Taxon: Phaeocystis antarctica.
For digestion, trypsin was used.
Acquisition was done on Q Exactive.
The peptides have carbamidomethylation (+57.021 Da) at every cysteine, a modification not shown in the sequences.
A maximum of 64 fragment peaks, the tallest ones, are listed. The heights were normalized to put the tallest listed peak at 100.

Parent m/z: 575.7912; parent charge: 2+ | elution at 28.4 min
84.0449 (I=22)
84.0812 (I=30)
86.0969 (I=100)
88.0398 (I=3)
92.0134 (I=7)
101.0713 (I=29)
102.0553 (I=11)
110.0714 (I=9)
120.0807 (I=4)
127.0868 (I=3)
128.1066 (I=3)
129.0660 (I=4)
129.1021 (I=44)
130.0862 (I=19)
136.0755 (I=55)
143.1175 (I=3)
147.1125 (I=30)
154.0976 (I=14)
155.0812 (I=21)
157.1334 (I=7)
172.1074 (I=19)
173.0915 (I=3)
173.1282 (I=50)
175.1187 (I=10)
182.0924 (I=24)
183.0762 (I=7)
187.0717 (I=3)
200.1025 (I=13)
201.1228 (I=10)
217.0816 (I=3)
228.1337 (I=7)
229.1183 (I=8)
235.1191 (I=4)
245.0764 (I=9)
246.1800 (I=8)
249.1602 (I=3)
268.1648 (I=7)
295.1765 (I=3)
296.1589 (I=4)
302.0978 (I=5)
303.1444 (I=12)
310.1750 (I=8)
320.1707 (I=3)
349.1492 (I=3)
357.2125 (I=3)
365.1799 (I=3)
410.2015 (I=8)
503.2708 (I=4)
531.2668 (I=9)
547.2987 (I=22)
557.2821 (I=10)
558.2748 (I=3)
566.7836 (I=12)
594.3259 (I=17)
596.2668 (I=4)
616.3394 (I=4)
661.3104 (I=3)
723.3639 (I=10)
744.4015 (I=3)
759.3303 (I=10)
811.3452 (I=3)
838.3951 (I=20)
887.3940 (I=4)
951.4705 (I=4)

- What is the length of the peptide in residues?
  Residues: 10.

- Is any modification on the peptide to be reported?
  No, nothing to report.

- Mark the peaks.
  147.1125 y1 +K, 246.1800 y2 +V, 594.3259 y5 +GYQ, 723.3639 y6 +E, 838.3951 y7 +D, 951.4705 y8 +I, 200.1025 b2 +QA, 129.1021 y1-H2O, 130.0862 y1-NH3, 357.2125 y3-NH3, 182.0924 b2-H2O, 183.0762 b2-NH3, 295.1765 b3-H2O, 296.1589 b3-NH3, 410.2015 b4-H2O, 596.2668 b6-H2O, 759.3303 b7-H2O, 887.3940 b8-H2O, 101.0713 a1, 172.1074 a2, 566.7836 precursor-H2O^2+, 187.0717 int EG, 201.1228 int ID-CO, 217.0816 int DE-CO, 228.1337 int QV, 229.1183 int ID, 245.0764 int DE, 302.0978 int DEG, 349.1492 int GYQ, 84.0449 immonium E-H2O, 84.0812 immonium K-NH3, 86.0969 immonium L/I, 88.0398 immonium D, 102.0553 immonium E, 136.0755 immonium Y

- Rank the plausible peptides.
  QAIDEGYQVK (confidence 0.99)

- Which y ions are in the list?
  y1, y2, y5, y6, y7 and y8.